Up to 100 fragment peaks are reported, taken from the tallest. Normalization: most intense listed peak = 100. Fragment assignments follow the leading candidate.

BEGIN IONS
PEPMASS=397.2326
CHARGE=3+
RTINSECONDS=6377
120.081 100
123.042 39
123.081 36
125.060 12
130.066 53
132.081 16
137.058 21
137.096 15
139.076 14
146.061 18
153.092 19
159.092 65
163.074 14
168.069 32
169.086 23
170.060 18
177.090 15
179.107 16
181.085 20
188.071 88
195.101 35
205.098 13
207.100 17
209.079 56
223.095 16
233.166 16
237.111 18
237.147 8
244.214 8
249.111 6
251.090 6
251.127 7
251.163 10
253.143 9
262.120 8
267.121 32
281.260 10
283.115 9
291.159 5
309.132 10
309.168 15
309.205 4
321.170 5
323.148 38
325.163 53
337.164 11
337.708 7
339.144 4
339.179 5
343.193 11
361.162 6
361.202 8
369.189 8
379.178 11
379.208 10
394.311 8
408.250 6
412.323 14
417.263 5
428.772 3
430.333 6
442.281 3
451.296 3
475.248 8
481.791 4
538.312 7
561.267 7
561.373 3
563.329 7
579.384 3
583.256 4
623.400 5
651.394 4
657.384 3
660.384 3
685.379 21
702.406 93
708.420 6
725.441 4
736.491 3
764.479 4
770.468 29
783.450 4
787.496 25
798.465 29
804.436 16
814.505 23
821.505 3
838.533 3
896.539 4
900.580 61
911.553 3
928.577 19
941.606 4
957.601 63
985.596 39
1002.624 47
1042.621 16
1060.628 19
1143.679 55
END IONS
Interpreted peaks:
120.081 immonium F
159.092 immonium W
205.098 y1
233.166 a2
262.120 y2
343.193 b5-NH3++
408.250 b6++
417.263 b3
685.379 b5-NH3
702.406 b5
798.465 b6-NH3
900.580 a7
911.553 b7-NH3
928.577 b7
957.601 a8
985.596 b8
1042.621 y8
Interpretation: FLRERLLGW [99%]
Mods: none
Monoisotopic mass: 1188.6768 Da
Error: -0.7 ppm
Bond coverage: 6 of 8
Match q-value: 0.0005
From protein: Apoptosis regulator BAX (BAX, Q07812)
Protein positions: 143-151

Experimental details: Sample source (organism): Homo sapiens. Frozen tumor tissue homogenized in CHAPS lysis buffer; MHC I complexes immunoprecipitated with W6/32 antibody beads, acid-eluted, peptides desalted on C18 stage tips; label-free nanoLC-MS/MS (C18, positive mode) on Q Exactive HF or Orbitrap Exploris 480. The sample: material: lung tumor tissue; clinical group: non-small cell lung carcinoma; extract: MHC class I immunoprecipitation (W6/32), eluted peptides. Protease digestion: not performed.